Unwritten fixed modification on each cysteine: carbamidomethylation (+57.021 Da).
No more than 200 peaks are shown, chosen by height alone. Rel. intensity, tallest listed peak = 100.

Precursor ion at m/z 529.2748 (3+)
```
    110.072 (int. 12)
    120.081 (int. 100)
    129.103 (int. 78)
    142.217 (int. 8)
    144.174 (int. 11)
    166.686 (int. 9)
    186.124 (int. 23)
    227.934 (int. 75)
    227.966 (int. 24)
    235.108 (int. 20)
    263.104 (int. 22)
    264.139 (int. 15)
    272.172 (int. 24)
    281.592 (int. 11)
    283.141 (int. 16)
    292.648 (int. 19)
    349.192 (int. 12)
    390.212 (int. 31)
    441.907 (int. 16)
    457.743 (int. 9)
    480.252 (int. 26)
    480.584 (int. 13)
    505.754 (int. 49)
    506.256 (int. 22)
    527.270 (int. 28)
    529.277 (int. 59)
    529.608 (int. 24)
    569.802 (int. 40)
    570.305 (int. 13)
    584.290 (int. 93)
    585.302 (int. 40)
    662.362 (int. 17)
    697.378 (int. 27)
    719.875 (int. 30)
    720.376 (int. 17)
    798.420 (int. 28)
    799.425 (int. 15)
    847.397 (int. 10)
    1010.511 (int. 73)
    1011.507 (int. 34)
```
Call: FDGKKPDTLGHNTR
Certainty: 99%
Molecular formula: C68H108N22O22
Matched intensity: 74%
Bond coverage: 9 of 13
Order taken from the database: G3-K4, P6-D7, N12-R14
Fragment assignments: imm H 110.072, imm F 120.081, int. GK 186.124, a2 235.108, b2 263.104, y4 2+ 264.139, y5 2+ 292.648, y6 2+ 349.192, y3 390.212, y12 3+ 441.907, y13 3+ 480.252, y13 3+ isotope 480.584, y9 2+ 505.754, y9 2+ isotope 506.256, y4 527.270, p 3+ 529.277, p 3+ isotope 529.608, y10 2+ 569.802, y10 2+ isotope 570.305, y5 584.290, y12 2+ 662.362, y6 697.378, y13 2+ 719.875, y13 2+ isotope 720.376, y7 798.420, y7 isotope 799.425, y9 1010.511, y9 isotope 1011.507

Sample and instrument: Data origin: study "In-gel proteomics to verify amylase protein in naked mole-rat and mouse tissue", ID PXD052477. Species listed for the study: Mus musculus and Heterocephalus glaber. Sample conditions: extract: in-gel tryptic digest. Enzymatic digestion was performed using trypsin. Instrument and fragmentation method: Orbitrap Exploris 480, HCD.